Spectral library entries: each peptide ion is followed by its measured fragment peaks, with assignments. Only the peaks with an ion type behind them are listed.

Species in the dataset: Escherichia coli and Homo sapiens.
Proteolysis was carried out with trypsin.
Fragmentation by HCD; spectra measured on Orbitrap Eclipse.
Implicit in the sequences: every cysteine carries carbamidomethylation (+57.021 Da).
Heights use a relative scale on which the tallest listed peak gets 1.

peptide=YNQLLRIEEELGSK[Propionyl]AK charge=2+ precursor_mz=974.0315
1288.656;1.00 (b10)
1545.801;0.98 (b13)
129.102;0.82 (y1-H2O)
218.150;0.67 (y2)
147.113;0.65 (y1)
1159.612;0.63 (b9)
1458.755;0.59 (b12)
402.271;0.56 (y3)
546.326;0.54 (y5)
1401.736;0.54 (b11)
965.524;0.53 (precursor-NH3++)
1701.921;0.46 (a14)
788.447;0.41 (b6)
136.075;0.40 (Y immonium)
1030.569;0.39 (b8)
965.026;0.38 (precursor-H2O++)
489.304;0.38 (y4)
1527.782;0.36 (b13-H2O)
659.411;0.36 (y6)
130.086;0.33 (y1-NH3)
1260.657;0.33 (a10)
1729.910;0.31 (b14)
406.172;0.26 (b3)
1800.952;0.25 (b15)
917.492;0.25 (y8)
201.123;0.24 (y2-NH3)
278.113;0.22 (b2)
1772.955;0.20 (a15)
1373.743;0.19 (a11)
1131.612;0.19 (a9)
200.139;0.18 (y2-H2O)
1046.530;0.17 (y9)
How sure: 90%

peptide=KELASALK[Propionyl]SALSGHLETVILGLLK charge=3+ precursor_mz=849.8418
129.102;1.00 (y1-H2O)
1146.191;0.72 (y22++ iso1)
844.169;0.65 (precursor-NH3+++)
1053.628;0.51 (y20++)
240.134;0.49 (b2-H2O)
260.197;0.46 (y2)
1210.710;0.45 (y23++ iso1)
985.627;0.44 (y9)
1145.683;0.42 (y22++)
1098.710;0.42 (y10)
1089.139;0.41 (y21++)
825.990;0.36 (y16++)
430.302;0.34 (y4)
843.837;0.33 (precursor-H2O+++)
1379.824;0.33 (y13)
725.405;0.29 (b14++)
442.265;0.28 (b4)
1088.119;0.27 (b21++)
1210.209;0.27 (y23++)
946.528;0.25 (b18++)
258.145;0.24 (b2)
1293.792;0.24 (y12 iso1)
937.520;0.23 (b18-H2O++)
353.218;0.23 (b3-H2O)
1010.114;0.23 (y19++)
1292.784;0.23 (y12)
856.586;0.22 (y8)
896.990;0.22 (b17++)
974.595;0.22 (y18++)
543.386;0.22 (y5)
1650.974;0.22 (y16)
713.420;0.20 (b7)
600.334;0.19 (b6)
371.228;0.19 (b3)
110.071;0.18 (H immonium)
656.471;0.18 (y6)
147.112;0.18 (y1)
1235.769;0.18 (y11)
618.387;0.17 (y11++)
How sure: 90%

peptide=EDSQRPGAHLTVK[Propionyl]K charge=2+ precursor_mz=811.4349
331.234;1.00 (y2)
802.432;0.75 (precursor-H2O++)
689.403;0.58 (y12++)
738.384;0.53 (b13++)
587.784;0.43 (b11-H2O++)
1291.639;0.41 (b12)
1263.646;0.33 (a12)
489.723;0.32 (b9++)
1091.521;0.28 (b10)
596.789;0.27 (b11++)
430.303;0.27 (y3)
531.351;0.25 (y4)
637.318;0.23 (b12-H2O++)
978.440;0.22 (b9)
616.269;0.21 (b5)
841.380;0.19 (b8)
1192.571;0.19 (b11)
129.102;0.16 (y1-H2O)
1006.605;0.16 (y9)
1063.531;0.14 (a10)
147.112;0.12 (y1)
546.267;0.11 (b10++)
644.433;0.10 (y5)
1475.755;0.10 (b13)
313.222;0.10 (y2-H2O)
746.909;0.09 (y13++)
729.382;0.08 (b13-H2O++)
1174.557;0.08 (b11-H2O)
284.197;0.08 (int(VK[Propionyl]))
645.886;0.07 (y11++)
646.320;0.06 (b12++)
1164.572;0.06 (a11)
1273.630;0.06 (b12-H2O)
680.394;0.06 (y12-H2O++)
781.491;0.05 (y6)
385.246;0.05 (int(TVK[Propionyl]))
110.071;0.05 (H immonium)
How sure: 90%